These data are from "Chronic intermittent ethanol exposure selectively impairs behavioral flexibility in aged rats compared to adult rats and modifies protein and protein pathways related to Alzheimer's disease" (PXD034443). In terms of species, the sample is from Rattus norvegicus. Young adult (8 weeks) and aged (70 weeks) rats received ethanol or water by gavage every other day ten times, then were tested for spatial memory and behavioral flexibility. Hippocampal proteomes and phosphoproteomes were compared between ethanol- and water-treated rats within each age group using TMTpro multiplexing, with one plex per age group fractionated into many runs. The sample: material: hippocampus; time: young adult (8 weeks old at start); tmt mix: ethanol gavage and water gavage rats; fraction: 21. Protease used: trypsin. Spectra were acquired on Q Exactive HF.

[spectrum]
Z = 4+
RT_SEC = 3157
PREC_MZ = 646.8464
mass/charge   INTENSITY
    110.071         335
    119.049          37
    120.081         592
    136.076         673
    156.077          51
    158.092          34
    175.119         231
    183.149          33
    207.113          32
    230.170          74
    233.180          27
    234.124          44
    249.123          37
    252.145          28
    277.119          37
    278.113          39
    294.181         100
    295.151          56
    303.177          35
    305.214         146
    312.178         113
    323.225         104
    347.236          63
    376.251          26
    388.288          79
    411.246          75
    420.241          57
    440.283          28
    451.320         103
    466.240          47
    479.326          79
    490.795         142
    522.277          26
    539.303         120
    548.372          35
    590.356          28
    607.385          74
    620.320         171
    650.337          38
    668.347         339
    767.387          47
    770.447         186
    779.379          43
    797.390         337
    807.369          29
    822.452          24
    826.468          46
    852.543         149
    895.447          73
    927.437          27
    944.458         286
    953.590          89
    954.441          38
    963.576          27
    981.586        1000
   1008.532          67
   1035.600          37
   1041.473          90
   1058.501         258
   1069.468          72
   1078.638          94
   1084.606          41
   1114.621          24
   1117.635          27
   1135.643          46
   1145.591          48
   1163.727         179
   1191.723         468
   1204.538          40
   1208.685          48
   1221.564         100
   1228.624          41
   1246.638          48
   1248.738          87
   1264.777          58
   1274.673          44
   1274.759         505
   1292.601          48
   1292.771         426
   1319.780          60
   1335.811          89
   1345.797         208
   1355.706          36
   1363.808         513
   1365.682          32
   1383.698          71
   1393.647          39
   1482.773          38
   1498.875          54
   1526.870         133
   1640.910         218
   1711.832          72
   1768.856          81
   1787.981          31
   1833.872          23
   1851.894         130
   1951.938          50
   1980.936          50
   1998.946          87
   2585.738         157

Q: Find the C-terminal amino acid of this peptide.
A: R = arginine.

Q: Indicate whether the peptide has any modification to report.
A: Yep: a TMTpro tag on the N-terminus and a TMTpro tag on K2.

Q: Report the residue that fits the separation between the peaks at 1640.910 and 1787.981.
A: Gap: 147.071 | Match: phenylalanine (F) | Residue mass: 147.068

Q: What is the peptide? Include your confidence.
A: [TMTpro]-DK[TMTpro]EPLTAYNFEEQVHR - 99%

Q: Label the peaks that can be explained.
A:
981.586 b3
136.076 imm Y
120.081 imm F
1363.808 b7
1274.759 b6-18
1191.723 b5
1292.771 b6
668.347 y5
797.390 y6
110.071 imm H
944.458 y7
1058.501 y8
175.119 y1
1640.910 b9
1345.797 b7-18
1163.727 a5
852.543 b2
305.214 cleaved tag
1526.870 b8
539.303 y4
312.178 y2
1221.564 y9
1078.638 b4
1041.473 y8-17
953.590 a3
1335.811 a7
411.246 y3
1264.777 a6
420.241 b1
295.151 y2-17
1498.875 a8
1292.601 y10
779.379 y6-18
1204.538 y9-17
278.113 int YN
1393.647 y11
650.337 y5-18
277.119 int FE
249.123 int FE-28
158.092 y1-17
1787.981 b10
927.437 y7-17
963.576 b3-18
522.277 y4-17